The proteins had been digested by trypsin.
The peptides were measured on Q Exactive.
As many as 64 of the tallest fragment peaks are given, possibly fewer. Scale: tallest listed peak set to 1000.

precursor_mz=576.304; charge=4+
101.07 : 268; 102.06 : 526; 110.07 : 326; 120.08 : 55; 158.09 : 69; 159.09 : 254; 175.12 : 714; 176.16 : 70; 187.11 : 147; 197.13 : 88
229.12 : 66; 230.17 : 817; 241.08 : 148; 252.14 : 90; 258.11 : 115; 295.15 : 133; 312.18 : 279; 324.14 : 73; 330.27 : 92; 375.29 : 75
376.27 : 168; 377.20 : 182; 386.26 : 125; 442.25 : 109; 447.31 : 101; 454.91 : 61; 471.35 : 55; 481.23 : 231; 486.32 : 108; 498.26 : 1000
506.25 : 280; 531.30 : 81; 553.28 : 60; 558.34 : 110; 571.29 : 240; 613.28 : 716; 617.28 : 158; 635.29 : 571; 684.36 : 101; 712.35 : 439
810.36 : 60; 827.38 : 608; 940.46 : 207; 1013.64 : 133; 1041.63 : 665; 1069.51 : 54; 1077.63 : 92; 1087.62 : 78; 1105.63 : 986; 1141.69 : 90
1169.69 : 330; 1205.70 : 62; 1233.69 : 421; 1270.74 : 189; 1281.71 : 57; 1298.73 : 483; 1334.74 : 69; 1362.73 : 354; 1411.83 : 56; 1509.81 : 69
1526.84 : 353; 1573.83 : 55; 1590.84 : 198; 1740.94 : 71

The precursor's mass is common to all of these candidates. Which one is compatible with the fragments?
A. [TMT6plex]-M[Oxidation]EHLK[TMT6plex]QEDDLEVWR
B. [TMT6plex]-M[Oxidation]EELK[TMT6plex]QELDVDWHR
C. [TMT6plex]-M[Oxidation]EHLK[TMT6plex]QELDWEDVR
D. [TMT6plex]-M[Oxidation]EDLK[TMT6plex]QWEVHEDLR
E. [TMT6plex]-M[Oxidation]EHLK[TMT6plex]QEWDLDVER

Best fit: B

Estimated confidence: 0.99
Explained peaks: Imm-Q (101.07), Imm-E (102.06), Imm-H (110.07), y1-NH3 (158.09), Imm-W (159.09), y1 (175.12), int. LD (229.12), tag ion (230.17), int. QE (258.11), y2-NH3 (295.15), y2 (312.18), int. WH (324.14), b1 (377.20), b2-CH4SO (442.25), int. LK[TMT6plex] (471.35), y3-NH3 (481.23), int. K[TMT6plex]Q (486.32), y3 (498.26), b2 (506.25), b3-CH4SO (571.29), y4 (613.28), b3-H2O (617.28), b3 (635.29), y5 (712.35), y6-NH3 (810.36), y6 (827.38), y7 (940.46), b5-CH4SO (1041.63), y8 (1069.51), a5 (1077.63), b5-H2O (1087.62), b5 (1105.63), b6-CH4SO (1169.69), a6 (1205.70), b6 (1233.69), b7-CH4SO (1298.73), a7 (1334.74), b7 (1362.73), b9-CH4SO (1526.84), b9-NH3 (1573.83), b9 (1590.84), b11-CH4SO (1740.94)